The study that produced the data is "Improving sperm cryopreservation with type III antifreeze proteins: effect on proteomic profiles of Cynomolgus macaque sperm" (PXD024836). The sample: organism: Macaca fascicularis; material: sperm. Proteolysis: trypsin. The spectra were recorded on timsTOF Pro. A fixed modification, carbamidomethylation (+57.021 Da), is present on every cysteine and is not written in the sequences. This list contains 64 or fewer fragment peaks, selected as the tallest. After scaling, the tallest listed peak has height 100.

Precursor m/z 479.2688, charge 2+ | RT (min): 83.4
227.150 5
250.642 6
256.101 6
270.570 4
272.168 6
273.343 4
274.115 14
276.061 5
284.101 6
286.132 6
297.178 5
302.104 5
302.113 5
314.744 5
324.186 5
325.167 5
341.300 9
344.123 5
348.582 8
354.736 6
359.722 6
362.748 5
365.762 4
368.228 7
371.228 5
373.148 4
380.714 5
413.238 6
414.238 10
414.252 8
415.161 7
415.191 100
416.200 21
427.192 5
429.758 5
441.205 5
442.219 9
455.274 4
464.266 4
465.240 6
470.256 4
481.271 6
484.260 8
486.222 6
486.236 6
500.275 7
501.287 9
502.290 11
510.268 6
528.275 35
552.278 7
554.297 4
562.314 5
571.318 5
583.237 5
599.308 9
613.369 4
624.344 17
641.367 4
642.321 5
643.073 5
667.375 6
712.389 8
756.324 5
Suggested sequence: LDWLLANL (75%) or another sequence or form (25%)
Precursor neutral mass: 956.523 Da
Explained peaks: 413.238: y4-NH3; 415.191: b3; 510.268: b4-H2O; 528.275: b4; 613.369: a5; 641.367: b5; 712.389: b6